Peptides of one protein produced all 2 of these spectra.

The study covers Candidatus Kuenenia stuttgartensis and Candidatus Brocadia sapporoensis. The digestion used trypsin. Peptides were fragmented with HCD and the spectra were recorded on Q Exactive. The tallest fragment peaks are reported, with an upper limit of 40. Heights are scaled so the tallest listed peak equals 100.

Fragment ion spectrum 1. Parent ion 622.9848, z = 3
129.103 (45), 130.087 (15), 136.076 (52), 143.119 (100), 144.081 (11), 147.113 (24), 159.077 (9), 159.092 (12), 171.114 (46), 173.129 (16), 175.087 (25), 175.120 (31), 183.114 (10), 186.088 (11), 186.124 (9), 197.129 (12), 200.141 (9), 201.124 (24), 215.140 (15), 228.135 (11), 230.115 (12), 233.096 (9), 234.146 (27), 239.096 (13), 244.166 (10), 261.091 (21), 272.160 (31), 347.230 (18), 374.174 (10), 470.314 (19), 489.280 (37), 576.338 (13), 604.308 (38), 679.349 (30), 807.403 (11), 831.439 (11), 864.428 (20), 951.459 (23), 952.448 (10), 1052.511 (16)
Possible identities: {"AVTGLMELTSGQCTQLSK": "confident"}
Fragment matches:
129.103 45 y1-H2O
130.087 15 y1-NH3
136.076 52 none
143.119 100 a2
144.081 11 none
147.113 24 y1
159.077 9 int TG
159.092 12 none
171.114 46 b2
173.129 16 int VT-CO
175.087 25 none
175.120 31 none
183.114 10 int VT-H2O
186.088 11 int GQ
186.124 9 none
197.129 12 int LT-H2O
200.141 9 none
201.124 24 int VT
215.140 15 int LT
228.135 11 none
230.115 12 int TQ
233.096 9 int ME-CO
234.146 27 y2
239.096 13 none
244.166 10 a3
261.091 21 int ME
272.160 31 b3
347.230 18 y3
374.174 10 int LME
470.314 19 none
489.280 37 none
576.338 13 y5
604.308 38 none
679.349 30 y6
807.403 11 y7
831.439 11 none
864.428 20 y8
951.459 23 y9
952.448 10 none
1052.511 16 y10

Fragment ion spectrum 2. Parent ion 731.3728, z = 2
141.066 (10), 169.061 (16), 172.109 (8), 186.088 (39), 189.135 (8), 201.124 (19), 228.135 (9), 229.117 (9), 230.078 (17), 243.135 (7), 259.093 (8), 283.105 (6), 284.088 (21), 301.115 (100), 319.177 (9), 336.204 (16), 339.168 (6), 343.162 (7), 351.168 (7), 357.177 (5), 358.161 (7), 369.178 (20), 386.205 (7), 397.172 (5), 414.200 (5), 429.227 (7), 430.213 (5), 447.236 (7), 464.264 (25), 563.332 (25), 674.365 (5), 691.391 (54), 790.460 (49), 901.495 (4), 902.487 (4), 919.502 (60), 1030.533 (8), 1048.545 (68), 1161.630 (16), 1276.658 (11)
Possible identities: {"ANDLEEVQVQFR[Methyl]": "fairly confident"}
Fragment matches:
141.066 10 none
169.061 16 b2-NH3
172.109 8 y1-NH3
186.088 39 b2
189.135 8 y1
201.124 19 int DL-CO
228.135 9 int VQ
229.117 9 int DL
230.078 17 int ND
243.135 7 int LE
259.093 8 int EE
283.105 6 b3-H2O
284.088 21 b3-NH3
301.115 100 b3
319.177 9 y2-NH3
336.204 16 y2
339.168 6 int EVQ-H2O
343.162 7 int NDL
351.168 7 none
357.177 5 int EVQ
358.161 7 int DLE
369.178 20 none
386.205 7 a4
397.172 5 b4-NH3
414.200 5 b4
429.227 7 none
430.213 5 none
447.236 7 y3-NH3
464.264 25 y3
563.332 25 y4
674.365 5 y5-NH3
691.391 54 y5
790.460 49 y6
901.495 4 y7-H2O
902.487 4 none
919.502 60 y7
1030.533 8 y8-H2O
1048.545 68 y8
1161.630 16 y9
1276.658 11 y10

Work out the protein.
Small soluble cyt c (naxL, Q1Q7P4, Kuenenia stuttgartiensis).

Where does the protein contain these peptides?
AVTGLMELTSGQCTQLSK (44-61), ANDLEEVQVQFR (103-114).

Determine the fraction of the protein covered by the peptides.
Residues covered: 30; residues in the protein: 135; coverage: 22%.